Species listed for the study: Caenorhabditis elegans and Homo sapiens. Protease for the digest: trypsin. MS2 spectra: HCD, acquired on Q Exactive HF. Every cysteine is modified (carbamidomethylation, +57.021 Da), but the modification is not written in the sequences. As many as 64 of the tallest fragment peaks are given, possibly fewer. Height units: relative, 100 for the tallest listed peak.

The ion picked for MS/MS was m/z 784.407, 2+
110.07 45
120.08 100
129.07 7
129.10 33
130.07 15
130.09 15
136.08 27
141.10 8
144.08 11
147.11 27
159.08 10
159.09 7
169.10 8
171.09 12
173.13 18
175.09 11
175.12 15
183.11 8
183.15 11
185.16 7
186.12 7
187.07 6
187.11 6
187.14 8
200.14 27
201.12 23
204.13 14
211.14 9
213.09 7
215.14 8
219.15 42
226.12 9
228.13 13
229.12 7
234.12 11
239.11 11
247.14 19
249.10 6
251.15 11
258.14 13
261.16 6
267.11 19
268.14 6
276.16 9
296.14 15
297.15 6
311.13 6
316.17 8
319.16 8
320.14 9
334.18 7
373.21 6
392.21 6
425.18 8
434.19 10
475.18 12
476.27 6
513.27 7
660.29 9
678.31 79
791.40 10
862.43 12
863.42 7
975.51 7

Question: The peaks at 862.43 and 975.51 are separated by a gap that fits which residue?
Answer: Gap of 113.08 observed, consistent with residue mass 113.08 for leucine or isoleucine (L/I).

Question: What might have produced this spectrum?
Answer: {"FVSASTIAIPFDDGK": "confident, 99%"}

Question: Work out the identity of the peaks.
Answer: {"imm F": 120.08, "y1-H2O": 129.10, "y1-NH3": 130.09, "y1": 147.11, "y2-H2O": 186.12, "y2-NH3": 187.11, "y2": 204.13, "a2": 219.15, "b2": 247.14, "int(VSA)": 258.14, "b3-H2O": 316.17, "y3": 319.16, "int(ASTI)": 373.21, "y4": 434.19, "int(PFDD)": 475.18, "y6": 678.31, "y7": 791.40, "y8": 862.43, "y9": 975.51}

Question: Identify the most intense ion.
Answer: The peak at m/z 120.08 comes from imm F, that is, the immonium ion of phenylalanine.